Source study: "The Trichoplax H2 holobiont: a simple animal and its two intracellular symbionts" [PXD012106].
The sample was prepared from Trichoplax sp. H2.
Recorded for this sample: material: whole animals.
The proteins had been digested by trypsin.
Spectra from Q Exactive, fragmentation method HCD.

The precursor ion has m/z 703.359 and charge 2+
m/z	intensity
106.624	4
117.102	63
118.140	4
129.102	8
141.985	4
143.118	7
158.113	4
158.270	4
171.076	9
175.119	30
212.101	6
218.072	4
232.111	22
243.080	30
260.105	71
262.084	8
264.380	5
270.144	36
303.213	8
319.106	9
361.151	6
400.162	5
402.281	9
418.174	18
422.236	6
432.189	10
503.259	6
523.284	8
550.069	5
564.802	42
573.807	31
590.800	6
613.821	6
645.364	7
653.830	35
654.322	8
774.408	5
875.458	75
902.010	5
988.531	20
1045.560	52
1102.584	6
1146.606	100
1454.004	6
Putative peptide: VC(+57.02)TGITENEVKR (0.99)
Modified residues: carbamidomethylation on C2 | Explained intensity: 66% | Protein: Mitochondrial-processing peptidase subunit beta (TRIADDRAFT_63547, B3RIC4) | Residues whose order the peaks leave open: V1-C2, N8-E9
Identified fragments:
mz,ion
175.119,y1+
232.111,a2+
260.105,b2+
262.084,internal-C(+57.02)T
303.213,y2+
319.106,internal-C(+57.02)TG
361.151,b3+
400.162,b4-H2O+
402.281,y3+
418.174,b4+
432.189,internal-C(+57.02)TGI
523.284,y9++
564.802,y10-H2O++
573.807,y10++
645.364,y5+
774.408,y6+
875.458,y7+
988.531,y8+
1045.560,y9+
1146.606,y10+